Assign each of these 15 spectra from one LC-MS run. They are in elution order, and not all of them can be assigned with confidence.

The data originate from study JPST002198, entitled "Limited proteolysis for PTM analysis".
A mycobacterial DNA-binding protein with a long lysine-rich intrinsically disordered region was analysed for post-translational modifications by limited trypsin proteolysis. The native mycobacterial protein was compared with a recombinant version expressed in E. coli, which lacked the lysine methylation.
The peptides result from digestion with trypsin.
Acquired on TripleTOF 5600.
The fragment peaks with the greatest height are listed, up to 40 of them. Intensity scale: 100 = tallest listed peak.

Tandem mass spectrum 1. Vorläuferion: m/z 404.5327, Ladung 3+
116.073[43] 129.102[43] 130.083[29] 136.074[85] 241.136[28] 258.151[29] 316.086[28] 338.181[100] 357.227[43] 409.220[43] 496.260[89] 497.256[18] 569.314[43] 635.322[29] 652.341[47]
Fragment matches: 136.07: imm(Y), 241.14: b2-NH3, 338.18: y2, 357.23: b3, 409.22: y3, 496.26: y4, 569.31: b5
Hits: {"TRVPDM[Oxidation]SAYR": 0.99}
Theoretical neutral mass: 1210.5765 Da; Intensity explained: 62%; Cleavages seen: 5 of 9; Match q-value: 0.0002; From protein: Leucine-responsive regulatory protein (lrp, P0ACJ2); Neutral mass: 1210.576 Da; Order not fixed by the main ion series: T1-V3, P4-D5, Y9-R10

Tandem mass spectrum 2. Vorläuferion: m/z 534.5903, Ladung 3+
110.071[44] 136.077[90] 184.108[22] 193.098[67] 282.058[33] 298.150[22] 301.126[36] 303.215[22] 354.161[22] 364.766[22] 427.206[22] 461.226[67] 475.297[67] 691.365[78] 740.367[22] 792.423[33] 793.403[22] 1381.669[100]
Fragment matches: 136.08: imm(Y), 193.10: a2, 303.22: y2, 461.23: y12+++, 475.30: y4, 691.37: y6, 792.42: y7, 1381.67: y12
Hits: {"GYPNSQYTTDATKR": 0.90}
Theoretical neutral mass: 1600.7481 Da; Intensity explained: 66%; Cleavages seen: 5 of 13; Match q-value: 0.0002; From protein: Outer membrane protein assembly factor BamD (bamD, P0AC04); Neutral mass: 1600.749 Da; Order not fixed by the main ion series: G1-Y2, P3-Y7, T9-D10, A11-T12, K13-R14

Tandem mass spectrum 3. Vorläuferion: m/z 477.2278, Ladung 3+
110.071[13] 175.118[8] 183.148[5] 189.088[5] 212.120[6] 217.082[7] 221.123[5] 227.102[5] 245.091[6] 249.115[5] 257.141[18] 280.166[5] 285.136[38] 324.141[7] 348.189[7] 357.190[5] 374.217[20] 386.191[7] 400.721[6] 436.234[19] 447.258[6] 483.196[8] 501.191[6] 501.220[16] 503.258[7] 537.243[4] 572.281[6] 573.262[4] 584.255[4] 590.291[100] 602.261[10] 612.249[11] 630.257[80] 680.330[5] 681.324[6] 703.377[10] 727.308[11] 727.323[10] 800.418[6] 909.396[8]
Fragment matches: 110.07: imm(H), 175.12: y1, 189.09: int(TD-CO), 217.08: int(TD), 227.10: int(EP), 257.14: a2, 285.14: b2, 357.19: y3-NH3, 374.22: y3, 400.72: y7++, 483.20: b4-H2O, 503.26: y4, 572.28: y5-H2O, 573.26: y5-NH3, 590.29: y5, 602.26: a5, 612.25: b5-H2O, 630.26: b5, 703.38: y6, 727.31: b6
Hits: {"HFTDEPISEAQR": 0.99}
Theoretical neutral mass: 1428.6634 Da; Intensity explained: 73%; Cleavages seen: 7 of 11; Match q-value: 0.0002; From protein: Oxygen-insensitive NADPH nitroreductase (nfsA, P17117); Neutral mass: 1428.662 Da; Order not fixed by the main ion series: H1-F2, T3-E5, A10-Q11

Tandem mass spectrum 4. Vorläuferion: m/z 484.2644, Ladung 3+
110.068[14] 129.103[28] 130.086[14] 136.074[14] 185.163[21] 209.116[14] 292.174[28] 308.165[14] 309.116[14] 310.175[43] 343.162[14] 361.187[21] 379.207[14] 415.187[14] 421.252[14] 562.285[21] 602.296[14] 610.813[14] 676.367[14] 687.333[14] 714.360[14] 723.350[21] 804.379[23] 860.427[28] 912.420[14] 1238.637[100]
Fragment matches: 129.10: y1-H2O, 130.09: y1-NH3, 136.07: imm(Y), 185.16: a2, 310.18: y2, 379.21: int(GHLA), 421.25: int(IGHL), 610.81: y11-H2O++, 676.37: y12++, 860.43: y7, 1238.64: y11
Hits: {"VIGHLAHGNLEYK": 0.90}
Theoretical neutral mass: 1449.7728 Da; Intensity explained: 54%; Cleavages seen: 4 of 12; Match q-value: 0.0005; From protein: ATP synthase gamma chain (atpG, P0ABA8); Neutral mass: 1449.771 Da; Order not fixed by the main ion series: G3-A6, H7-E11, Y12-K13

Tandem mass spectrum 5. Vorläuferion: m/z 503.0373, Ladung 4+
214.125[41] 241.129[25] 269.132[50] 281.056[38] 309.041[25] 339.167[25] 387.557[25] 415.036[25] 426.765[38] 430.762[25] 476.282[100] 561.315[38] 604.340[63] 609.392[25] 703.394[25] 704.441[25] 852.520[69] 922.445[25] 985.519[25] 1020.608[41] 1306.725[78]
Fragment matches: 476.28: y4, 561.32: b12++, 604.34: y5, 609.39: b6, 703.39: b15++, 852.52: b9, 1020.61: b11, 1306.73: b14
Hits: {"GRKPAVATAPATGQVQSLTR": 0.90}
Theoretical neutral mass: 2008.1178 Da; Intensity explained: 53%; Cleavages seen: 7 of 19; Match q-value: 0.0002; From protein: Transcriptional repressor IclR (iclR, P16528); Neutral mass: 2008.120 Da; Order not fixed by the main ion series: G1-V6, A7-A9, P10-A11, G13-Q14, S17-R20

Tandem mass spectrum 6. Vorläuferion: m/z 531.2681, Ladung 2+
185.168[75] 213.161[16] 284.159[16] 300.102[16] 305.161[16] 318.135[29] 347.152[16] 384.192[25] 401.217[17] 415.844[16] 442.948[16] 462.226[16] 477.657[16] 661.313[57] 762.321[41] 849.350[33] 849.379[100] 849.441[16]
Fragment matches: 185.17: a2, 213.16: b2, 384.19: y3-NH3, 401.22: y3, 661.31: b6, 849.38: y7
Hits: {"VLSTEMPER": 0.80}
Neutral mass: 1060.522 Da

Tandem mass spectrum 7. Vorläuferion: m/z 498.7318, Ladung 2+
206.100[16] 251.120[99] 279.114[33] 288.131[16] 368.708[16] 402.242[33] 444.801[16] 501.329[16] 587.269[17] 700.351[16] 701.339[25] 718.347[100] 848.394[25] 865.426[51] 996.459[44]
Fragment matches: 251.12: a2, 279.11: b2, 402.24: y3, 587.27: y5-NH3, 700.35: y6-H2O, 718.35: y6, 848.39: y7-NH3, 865.43: y7, 996.46: precursor
Hits: {"MFNSDNLR": 0.90}
Theoretical neutral mass: 995.4495 Da; Intensity explained: 80%; Cleavages seen: 3 of 7; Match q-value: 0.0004; From protein: 7alpha-hydroxysteroid dehydrogenase (hdhA, P0AET9); Neutral mass: 995.449 Da; Order not fixed by the main ion series: N3-D5, N6-R8

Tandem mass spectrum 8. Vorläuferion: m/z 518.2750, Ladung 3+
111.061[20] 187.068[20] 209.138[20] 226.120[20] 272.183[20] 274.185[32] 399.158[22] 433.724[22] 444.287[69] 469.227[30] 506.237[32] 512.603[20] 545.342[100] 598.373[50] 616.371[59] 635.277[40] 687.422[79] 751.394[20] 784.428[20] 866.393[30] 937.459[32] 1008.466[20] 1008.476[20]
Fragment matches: 274.19: y2, 444.29: y4, 469.23: b9++, 506.24: b5-NH3, 512.60: precursor-NH3+++, 545.34: y5, 598.37: y6-H2O, 616.37: y6, 635.28: b6-NH3, 687.42: y7, 784.43: y8-H2O, 866.39: b8, 1008.48: b10
Hits: {"QAHVSEVDAATGIVR": 0.90}
Theoretical neutral mass: 1551.8005 Da; Intensity explained: 73%; Cleavages seen: 5 of 14; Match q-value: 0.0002; From protein: Uncharacterized protein YecR (yecR, P76308); Neutral mass: 1551.803 Da; Order not fixed by the main ion series: Q1-D8, G12-I13, V14-R15

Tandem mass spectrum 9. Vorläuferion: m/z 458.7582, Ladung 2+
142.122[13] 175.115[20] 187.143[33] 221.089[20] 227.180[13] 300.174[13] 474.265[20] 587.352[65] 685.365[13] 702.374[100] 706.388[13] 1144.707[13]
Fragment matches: 187.14: a2, 474.27: y4, 587.35: y5, 685.37: y6-NH3, 702.37: y6
Hits: {"TIDLGLER": 0.90}
Theoretical neutral mass: 915.5025 Da; Intensity explained: 69%; Cleavages seen: 3 of 7; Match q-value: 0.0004; From protein: Dihydrofolate synthase/folylpolyglutamate synthase (folC, P08192); Neutral mass: 915.502 Da; Order not fixed by the main ion series: T1-I2, G5-R8

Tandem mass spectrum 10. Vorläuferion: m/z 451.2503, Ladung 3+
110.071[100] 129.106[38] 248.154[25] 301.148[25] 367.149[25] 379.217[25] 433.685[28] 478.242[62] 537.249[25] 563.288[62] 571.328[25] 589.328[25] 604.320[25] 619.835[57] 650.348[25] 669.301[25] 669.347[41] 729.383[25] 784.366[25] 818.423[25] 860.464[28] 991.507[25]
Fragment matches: 110.07: imm(H), 478.24: y9++, 563.29: y11++, 571.33: y5-H2O, 589.33: y5, 619.84: y12++, 818.42: y8, 860.46: b9
Hits: {"IIGIHGGDPLMTK": 0.99}
Theoretical neutral mass: 1350.7330 Da; Intensity explained: 50%; Cleavages seen: 6 of 12; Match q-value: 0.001; From protein: Hydroxyethylthiazole kinase (thiM, P76423); Neutral mass: 1350.729 Da; Order not fixed by the main ion series: G3-I4, G6-D8, L10-K13

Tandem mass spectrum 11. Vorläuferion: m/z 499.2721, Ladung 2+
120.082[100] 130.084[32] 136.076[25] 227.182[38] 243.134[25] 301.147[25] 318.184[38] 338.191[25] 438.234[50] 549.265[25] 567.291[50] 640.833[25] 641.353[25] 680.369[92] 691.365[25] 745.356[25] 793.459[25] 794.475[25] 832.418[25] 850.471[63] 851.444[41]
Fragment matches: 120.08: imm(F), 130.08: y1-NH3, 136.08: imm(Y), 318.18: b3, 438.23: y4, 549.27: y5-H2O, 567.29: y5, 680.37: y6, 793.46: y7, 850.47: y8, 851.44: b8
Hits: {"FGLLEAGYK": 0.99}
Theoretical neutral mass: 996.5280 Da; Intensity explained: 67%; Cleavages seen: 6 of 8; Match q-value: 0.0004; From protein: Putative aminohydrolase SsnA (ssnA, Q46812); Neutral mass: 996.530 Da; Order not fixed by the main ion series: A6-Y8

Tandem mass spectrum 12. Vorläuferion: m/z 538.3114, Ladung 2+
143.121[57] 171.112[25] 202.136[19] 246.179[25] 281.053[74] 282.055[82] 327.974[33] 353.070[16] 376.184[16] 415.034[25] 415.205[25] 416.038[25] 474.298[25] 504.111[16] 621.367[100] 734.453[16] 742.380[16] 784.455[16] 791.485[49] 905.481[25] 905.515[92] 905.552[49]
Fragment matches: 143.12: a2, 171.11: b2, 246.18: y2, 474.30: y4, 621.37: y5, 734.45: y6, 791.49: y7, 905.52: y8
Hits: {"AVNGLFEVVK": 0.99}
Theoretical neutral mass: 1074.6073 Da; Intensity explained: 47%; Cleavages seen: 6 of 9; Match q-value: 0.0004; From protein: Oligopeptidase A (prlC, P27298); Neutral mass: 1074.608 Da; Order not fixed by the main ion series: A1-V2, E7-V8, V9-K10

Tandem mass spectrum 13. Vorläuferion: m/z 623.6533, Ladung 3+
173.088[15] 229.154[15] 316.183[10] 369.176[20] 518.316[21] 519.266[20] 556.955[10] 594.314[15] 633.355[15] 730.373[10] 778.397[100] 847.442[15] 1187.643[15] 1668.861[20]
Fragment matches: 518.32: y4, 519.27: y14+++, 594.31: y10++, 778.40: y14++, 847.44: y7
Hits: {"AELPGVDPDKDVDIMVR": 0.90}
Theoretical neutral mass: 1867.9350 Da; Intensity explained: 57%; Cleavages seen: 4 of 16; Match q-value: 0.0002; From protein: Alpha-crystallin (hspX, P9WMK1); Neutral mass: 1867.938 Da; Order not fixed by the main ion series: A1-L3, P4-D7, P8-K10, D11-D13, I14-R17

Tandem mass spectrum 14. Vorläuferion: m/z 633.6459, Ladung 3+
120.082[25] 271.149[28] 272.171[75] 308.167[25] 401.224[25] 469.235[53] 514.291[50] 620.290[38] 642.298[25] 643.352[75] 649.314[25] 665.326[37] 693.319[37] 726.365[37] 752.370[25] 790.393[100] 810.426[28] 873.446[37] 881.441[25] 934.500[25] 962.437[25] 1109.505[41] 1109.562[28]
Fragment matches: 120.08: imm(F), 272.17: y2, 401.22: y3, 469.24: y7++, 514.29: y4, 620.29: b11-NH3++, 643.35: y5, 665.33: b6, 693.32: b12++, 790.39: y6, 1109.56: b10
Hits: {"GIWNHGSPLFM[Oxidation]EIEPR": 0.90}
Theoretical neutral mass: 1897.9145 Da; Intensity explained: 61%; Cleavages seen: 7 of 15; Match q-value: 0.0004; From protein: Nucleoside-specific channel-forming protein Tsx (tsx, P0A928); Neutral mass: 1897.916 Da; Order not fixed by the main ion series: G1-G6, S7-L9, P15-R16

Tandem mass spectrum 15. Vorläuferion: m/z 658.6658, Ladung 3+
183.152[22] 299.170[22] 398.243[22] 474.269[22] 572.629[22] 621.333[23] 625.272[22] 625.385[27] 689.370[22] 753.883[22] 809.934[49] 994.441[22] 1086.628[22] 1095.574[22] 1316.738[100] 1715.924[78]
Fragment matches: 474.27: y4, 621.33: y5, 809.93: y13++, 994.44: y8, 1715.92: y14
Hits: {"EEPLEILREEDFVAER": 0.90}
Theoretical neutral mass: 1972.9742 Da; Intensity explained: 37%; Cleavages seen: 5 of 15; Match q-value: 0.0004; From protein: Glutamate--cysteine ligase (gshA, Q8X900); Neutral mass: 1972.976 Da; Order not fixed by the main ion series: L4-R8, E9-D11, V13-R16